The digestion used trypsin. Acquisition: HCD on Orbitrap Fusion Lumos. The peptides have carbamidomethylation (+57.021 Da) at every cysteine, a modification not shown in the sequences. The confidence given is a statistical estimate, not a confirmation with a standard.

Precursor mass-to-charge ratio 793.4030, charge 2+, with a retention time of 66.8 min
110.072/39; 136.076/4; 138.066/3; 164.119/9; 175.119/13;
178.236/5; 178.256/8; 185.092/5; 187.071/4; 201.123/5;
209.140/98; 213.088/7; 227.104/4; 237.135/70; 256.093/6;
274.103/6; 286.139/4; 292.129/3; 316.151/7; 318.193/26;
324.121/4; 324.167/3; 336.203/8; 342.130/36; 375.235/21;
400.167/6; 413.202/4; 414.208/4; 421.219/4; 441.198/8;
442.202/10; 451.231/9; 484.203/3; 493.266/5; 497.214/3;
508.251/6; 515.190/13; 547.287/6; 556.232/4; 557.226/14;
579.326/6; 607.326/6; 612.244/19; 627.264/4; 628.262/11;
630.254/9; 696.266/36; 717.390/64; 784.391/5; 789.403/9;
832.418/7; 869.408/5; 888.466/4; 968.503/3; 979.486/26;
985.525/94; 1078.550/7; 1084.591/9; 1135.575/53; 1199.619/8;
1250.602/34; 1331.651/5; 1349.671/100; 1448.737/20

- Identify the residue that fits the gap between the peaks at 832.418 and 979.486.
  Peak-to-peak difference 147.068; matches phenylalanine (F), residue mass 147.068.

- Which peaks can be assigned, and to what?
  m/z 175.119: y1
m/z 375.235: y3
m/z 547.287: y5
m/z 717.390: y7
m/z 832.418: y8
m/z 979.486: y9
m/z 1078.550: y10
m/z 1135.575: y11
m/z 1250.602: y12
m/z 1349.671: y13
m/z 1448.737: y14
m/z 237.135: b2
m/z 336.203: b3
m/z 451.231: b4
m/z 508.251: b5
m/z 607.326: b6
m/z 869.408: b8
m/z 1331.651: y13-H2O
m/z 318.193: b3-H2O
m/z 209.140: a2
m/z 579.326: a6
m/z 784.391: precursor-H2O²⁺
m/z 201.123: int(VT)
m/z 286.139: int(DGI)
m/z 316.151: int(DVT)
m/z 110.072: immonium H

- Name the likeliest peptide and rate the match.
  HVVDGVFDGIGDVTR, probability 99%